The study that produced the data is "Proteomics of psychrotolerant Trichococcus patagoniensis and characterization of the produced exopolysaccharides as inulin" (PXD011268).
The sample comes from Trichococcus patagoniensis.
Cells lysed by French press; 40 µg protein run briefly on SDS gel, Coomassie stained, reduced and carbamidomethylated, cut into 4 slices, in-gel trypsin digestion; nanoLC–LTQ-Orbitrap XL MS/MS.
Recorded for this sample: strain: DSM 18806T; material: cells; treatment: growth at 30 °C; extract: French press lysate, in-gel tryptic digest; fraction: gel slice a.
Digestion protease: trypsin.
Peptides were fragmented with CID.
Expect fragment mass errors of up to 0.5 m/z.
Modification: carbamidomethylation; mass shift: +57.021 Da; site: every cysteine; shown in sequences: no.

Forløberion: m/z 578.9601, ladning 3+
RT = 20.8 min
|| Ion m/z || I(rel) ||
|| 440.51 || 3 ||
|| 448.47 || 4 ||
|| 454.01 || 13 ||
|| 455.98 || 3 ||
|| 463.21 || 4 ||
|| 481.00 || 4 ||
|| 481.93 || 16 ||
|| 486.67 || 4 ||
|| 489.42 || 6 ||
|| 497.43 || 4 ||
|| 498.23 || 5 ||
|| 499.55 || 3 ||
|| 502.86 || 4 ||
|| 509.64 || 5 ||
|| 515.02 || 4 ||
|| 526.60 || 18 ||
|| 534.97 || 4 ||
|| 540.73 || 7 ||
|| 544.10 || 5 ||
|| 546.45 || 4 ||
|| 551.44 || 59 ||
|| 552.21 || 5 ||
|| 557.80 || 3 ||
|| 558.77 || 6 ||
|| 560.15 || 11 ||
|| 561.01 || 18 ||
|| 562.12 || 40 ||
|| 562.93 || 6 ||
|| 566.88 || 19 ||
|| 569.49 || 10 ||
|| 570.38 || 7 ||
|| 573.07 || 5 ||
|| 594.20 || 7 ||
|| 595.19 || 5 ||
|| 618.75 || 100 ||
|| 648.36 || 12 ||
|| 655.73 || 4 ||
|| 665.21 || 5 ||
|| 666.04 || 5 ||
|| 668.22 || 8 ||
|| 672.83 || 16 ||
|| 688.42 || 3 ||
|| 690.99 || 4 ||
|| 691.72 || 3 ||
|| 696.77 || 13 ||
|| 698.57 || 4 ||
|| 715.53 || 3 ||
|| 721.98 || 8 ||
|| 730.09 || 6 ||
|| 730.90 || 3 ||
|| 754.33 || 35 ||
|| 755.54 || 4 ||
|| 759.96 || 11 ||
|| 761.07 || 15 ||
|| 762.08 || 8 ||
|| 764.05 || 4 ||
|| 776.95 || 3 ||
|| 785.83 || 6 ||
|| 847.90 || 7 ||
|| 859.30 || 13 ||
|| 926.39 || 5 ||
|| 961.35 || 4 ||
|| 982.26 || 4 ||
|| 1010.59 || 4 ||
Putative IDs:
#1 QVDGVIAGM(ox)SITDERK	0.99
Share of listed intensity explained: 35%; Protein match: Amino acid ABC transporter substrate-binding protein (PAAT family) /amino acid ABC transporter membrane protein (PAAT family) (C8U37_12315, A0A2T5IBW2); Residues: 95-110; Protein's organism: Trichococcus patagoniensis; Observed mass: 1733.858 Da
Fragment assignments: y9²⁺ 526.60, y10²⁺ 562.12, y11²⁺ 618.75, y5 648.36, y12²⁺ 668.22, y13²⁺ 696.77, y14²⁺ 754.33